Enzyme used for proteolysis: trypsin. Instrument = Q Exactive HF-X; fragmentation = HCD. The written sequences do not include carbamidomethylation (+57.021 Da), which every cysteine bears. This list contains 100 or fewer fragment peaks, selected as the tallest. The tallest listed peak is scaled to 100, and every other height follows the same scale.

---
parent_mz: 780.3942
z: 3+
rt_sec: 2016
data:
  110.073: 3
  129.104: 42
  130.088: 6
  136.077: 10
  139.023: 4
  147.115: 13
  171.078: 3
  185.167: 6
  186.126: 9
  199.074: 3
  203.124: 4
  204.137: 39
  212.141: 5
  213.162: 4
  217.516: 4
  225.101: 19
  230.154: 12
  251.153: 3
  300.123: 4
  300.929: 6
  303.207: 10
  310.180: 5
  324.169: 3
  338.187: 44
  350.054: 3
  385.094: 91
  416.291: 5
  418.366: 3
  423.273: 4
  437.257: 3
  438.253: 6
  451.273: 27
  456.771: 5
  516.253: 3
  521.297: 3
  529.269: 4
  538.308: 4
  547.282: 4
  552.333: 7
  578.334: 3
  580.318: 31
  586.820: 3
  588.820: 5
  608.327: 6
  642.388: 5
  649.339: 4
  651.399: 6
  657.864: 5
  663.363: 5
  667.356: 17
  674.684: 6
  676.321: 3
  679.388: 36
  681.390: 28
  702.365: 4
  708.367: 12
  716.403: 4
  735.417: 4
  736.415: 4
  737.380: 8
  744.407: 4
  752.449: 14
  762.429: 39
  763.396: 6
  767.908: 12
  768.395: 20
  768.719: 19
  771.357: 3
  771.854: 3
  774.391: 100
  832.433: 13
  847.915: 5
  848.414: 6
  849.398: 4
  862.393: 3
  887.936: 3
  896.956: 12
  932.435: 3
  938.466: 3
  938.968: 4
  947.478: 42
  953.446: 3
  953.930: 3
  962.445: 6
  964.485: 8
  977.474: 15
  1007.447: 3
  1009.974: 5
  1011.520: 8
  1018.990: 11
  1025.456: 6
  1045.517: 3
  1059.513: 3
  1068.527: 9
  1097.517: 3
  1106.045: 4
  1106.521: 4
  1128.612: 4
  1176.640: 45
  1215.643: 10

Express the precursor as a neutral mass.
2338.161 Da, calculated as (m/z − 1.00728) × 3.

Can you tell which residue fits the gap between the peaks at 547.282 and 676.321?
It works out to 129.039, which fits glutamate (E) (residue mass 129.043).

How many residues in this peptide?
Residue count: 21.

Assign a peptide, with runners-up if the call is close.
ESTKTEEGYVSSENRPELVGK
P(correct): 0.99

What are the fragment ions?
y1-18 129.104, y1-17 130.088, imm Y 136.077, y1 147.115, y2-18 186.126, b2-18 199.074, y2 204.137, b3-18 300.123, y3 303.207, y4 416.291, y8^2+ 456.771, y9^2+ 521.297, b5-18 529.269, b5 547.282, y11^2+ 608.327, y6 642.388, y12-17^2+ 649.339, y12^2+ 657.864, y18^3+ 674.684, b6 676.321, y19^3+ 708.367, y20^3+ 737.380, y14^2+ 767.908, b14^2+ 771.357, b14^2+ M+1 771.854, prec-18^3+ 774.391, y15^2+ 832.433, b15^2+ 849.398, b8 862.393, y16-18^2+ 887.936, y16^2+ 896.956, y17-18^2+ 938.466, y17-17^2+ 938.968, y17^2+ 947.478, b17-18^2+ 953.446, b17-17^2+ 953.930, b17^2+ 962.445, b9-18 1007.447, b18-18^2+ 1009.974, y18^2+ 1011.520, b18^2+ 1018.990, b9 1025.456, b19-18^2+ 1059.513, b19^2+ 1068.527, b10-18 1106.521, y10 1128.612, y11 1215.643